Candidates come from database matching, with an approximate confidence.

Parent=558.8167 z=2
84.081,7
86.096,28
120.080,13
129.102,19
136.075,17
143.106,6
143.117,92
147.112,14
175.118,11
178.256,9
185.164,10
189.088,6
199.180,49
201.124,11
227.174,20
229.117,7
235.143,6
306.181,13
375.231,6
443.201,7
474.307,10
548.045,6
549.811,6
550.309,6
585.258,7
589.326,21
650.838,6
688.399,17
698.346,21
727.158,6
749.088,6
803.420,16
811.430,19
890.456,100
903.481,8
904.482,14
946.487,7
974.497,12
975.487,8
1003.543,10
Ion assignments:
y1 +R	175.118
y3 +SI	375.231
y4 +V	474.307
y5 +D	589.326
y6 +V	688.399
y7 +D	803.420
y8 +S	890.456
y9 +L	1003.543
b2 +LL	227.174
b8-H2O	811.430
a2	199.180
parent-H2O^2	549.811
parent-NH3^2	550.309
int(LS)	201.124
immonium L/I	86.096
Peptide matches:
- LLSDVDVSIR (very high)
Modifications: none | Intensity explained: 50% | Backbone bonds with an ion: 8 of 9

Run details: Sample conditions: organism: Saccharomyces cerevisiae. Proteins were digested with trypsin. Fragmentation = HCD.